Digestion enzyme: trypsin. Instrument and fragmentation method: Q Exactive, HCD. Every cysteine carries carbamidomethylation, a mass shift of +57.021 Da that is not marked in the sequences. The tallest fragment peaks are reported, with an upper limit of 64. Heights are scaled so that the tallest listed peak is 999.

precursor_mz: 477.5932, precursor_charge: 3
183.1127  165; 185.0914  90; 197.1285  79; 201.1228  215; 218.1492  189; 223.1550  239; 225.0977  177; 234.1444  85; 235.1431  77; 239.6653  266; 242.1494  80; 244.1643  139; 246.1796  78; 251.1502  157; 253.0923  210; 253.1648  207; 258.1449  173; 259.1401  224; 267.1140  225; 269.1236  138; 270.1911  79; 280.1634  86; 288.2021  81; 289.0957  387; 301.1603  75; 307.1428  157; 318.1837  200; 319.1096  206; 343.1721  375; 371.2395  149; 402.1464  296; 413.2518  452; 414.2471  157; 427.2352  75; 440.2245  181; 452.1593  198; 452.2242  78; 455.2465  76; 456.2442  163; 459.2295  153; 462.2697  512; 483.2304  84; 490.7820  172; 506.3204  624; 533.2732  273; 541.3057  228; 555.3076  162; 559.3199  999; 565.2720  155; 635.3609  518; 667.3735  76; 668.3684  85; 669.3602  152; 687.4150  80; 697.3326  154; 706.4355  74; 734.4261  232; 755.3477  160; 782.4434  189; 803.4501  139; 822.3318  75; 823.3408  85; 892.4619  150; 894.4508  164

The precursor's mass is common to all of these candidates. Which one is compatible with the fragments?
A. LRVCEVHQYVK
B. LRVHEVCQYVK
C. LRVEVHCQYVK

B, that is, LRVHEVCQYVK. Matched ions (b and y): 3 for A, 8 for B and 5 for C.

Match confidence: 99%
Explained peaks: y(2) (246.1796) | b(2)-NH3 (253.1648) | b(2) (270.1911) | b(5)^2+ (318.1837) | b(4) (506.3204) | b(5) (635.3609) | y(5) (697.3326) | a(6) (706.4355) | b(6) (734.4261) | b(7) (894.4508)